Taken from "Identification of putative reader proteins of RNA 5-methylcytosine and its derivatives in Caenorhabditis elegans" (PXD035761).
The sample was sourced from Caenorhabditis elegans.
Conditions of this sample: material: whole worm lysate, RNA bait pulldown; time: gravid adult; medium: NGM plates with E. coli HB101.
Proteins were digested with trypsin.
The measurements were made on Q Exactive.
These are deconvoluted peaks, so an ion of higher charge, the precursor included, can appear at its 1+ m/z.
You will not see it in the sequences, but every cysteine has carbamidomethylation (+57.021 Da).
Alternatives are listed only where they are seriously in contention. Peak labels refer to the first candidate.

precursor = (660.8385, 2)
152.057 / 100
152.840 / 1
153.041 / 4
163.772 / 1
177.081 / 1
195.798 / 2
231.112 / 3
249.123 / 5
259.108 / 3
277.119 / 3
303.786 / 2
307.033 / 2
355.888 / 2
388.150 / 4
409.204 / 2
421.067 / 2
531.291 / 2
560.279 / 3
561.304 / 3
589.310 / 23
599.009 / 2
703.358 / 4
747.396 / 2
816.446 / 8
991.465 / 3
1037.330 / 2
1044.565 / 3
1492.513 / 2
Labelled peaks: 589.310 = y5, 703.358 = y6 +N, 816.446 = y7 +L, 1044.565 = y9 +EV, 277.119 = b2 +EF, 259.108 = b2-H2O, 388.150 = b3-H2O, 249.123 = a2
Likeliest peptide: EFEVLNAELEK - 0.90
Modifications: none
Calculated mass: 1319.6609 Da
Precursor error: +1.2 ppm
Neutral mass: 1319.662 Da